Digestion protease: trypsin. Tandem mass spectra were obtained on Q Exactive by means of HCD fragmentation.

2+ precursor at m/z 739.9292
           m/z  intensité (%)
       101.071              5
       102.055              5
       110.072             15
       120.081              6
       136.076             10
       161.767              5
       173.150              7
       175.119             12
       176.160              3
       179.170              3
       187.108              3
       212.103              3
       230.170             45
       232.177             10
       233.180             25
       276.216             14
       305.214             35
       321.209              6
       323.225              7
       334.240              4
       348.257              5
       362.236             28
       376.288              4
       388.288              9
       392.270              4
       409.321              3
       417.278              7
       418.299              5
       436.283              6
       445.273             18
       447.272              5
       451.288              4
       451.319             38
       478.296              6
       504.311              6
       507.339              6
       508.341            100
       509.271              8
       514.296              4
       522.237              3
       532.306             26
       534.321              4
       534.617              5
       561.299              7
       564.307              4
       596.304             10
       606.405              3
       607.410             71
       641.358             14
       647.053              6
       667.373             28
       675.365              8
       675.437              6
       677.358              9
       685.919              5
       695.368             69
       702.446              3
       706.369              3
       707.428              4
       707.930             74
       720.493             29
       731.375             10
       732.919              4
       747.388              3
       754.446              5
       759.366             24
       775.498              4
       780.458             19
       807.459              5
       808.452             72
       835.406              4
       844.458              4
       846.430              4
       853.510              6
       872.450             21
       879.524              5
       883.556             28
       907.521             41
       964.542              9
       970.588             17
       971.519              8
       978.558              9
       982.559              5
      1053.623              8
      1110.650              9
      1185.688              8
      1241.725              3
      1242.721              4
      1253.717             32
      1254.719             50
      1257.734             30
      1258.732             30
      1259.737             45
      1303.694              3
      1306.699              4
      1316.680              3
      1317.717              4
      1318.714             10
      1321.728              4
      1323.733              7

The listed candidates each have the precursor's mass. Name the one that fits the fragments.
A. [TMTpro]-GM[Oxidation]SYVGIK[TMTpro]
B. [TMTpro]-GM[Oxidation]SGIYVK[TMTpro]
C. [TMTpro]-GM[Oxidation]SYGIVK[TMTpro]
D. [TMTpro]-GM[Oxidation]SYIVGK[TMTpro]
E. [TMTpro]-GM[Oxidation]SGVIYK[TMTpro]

D
Ion matches (b and y): 8 for A, 6 for B, 8 for C, 12 for D and 6 for E.

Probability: 99%
Peak annotations:
mz,ion
451.319,y1
508.341,y2
607.410,y3
720.493,y4
883.556,y5
970.588,y6
362.236,b1
509.271,b2
596.304,b3
759.366,b4
872.450,b5
971.519,b6
1053.623,y7-CH4SO
445.273,b2-CH4SO
532.306,b3-CH4SO
695.368,b4-CH4SO
808.452,b5-CH4SO
907.521,b6-CH4SO
964.542,b7-CH4SO
334.240,a1
731.375,a4
844.458,a5
707.930,precursor-CH4SO^2
136.076,Y immonium
305.214,whole tag